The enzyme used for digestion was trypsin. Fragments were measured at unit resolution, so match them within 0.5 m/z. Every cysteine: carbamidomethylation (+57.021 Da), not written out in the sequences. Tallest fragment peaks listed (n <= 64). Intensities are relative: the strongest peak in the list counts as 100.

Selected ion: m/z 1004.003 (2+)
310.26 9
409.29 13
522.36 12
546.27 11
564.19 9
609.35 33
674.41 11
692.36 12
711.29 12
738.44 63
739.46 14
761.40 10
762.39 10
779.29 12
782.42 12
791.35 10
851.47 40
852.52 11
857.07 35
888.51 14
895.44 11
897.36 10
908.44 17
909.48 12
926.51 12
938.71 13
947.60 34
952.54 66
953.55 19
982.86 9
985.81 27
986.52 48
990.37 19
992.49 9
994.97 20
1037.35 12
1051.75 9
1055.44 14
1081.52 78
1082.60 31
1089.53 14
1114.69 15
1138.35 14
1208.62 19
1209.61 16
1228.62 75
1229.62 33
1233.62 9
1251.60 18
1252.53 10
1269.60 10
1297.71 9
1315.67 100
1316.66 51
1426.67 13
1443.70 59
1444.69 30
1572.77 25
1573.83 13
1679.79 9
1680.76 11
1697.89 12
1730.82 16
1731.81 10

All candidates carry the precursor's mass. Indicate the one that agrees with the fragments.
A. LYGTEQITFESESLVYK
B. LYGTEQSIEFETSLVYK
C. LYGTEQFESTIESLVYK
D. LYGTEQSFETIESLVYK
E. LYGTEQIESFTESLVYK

Candidate D. For the b and y ions, the match counts are 14 for A, 16 for B, 17 for C, 21 for D and 15 for E.

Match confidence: 99%
Marked peaks: y2 (310.26), y3 (409.29), y4 (522.36), y5 (609.35), y6 (738.44), y7 (851.47), y8 (952.54), y9 (1081.52), y10 (1228.62), y11 (1315.67), y12 (1443.70), y13 (1572.77), y15 (1730.82), y16++ (947.60), b5 (564.19), b6 (692.36), b7 (779.29), b8 (926.51), b9 (1055.44), b11 (1269.60), b15 (1697.89), y12-NH3 (1426.67), y15-H2O++ (857.07), b5-H2O (546.27), b6-H2O (674.41), b7-H2O (761.40), b8-H2O (908.44), b9-H2O (1037.35), b11-H2O (1251.60), b15-H2O (1679.79), b15-NH3 (1680.76), precursor-H2O++ (994.97), y6 isotope (739.46), y7 isotope (852.52), b8-H2O isotope (909.48), y8 isotope (953.55), y9 isotope (1082.60), y10 isotope (1229.62), y11 isotope (1316.66), y12 isotope (1444.69), y13 isotope (1573.83), y15 isotope (1731.81)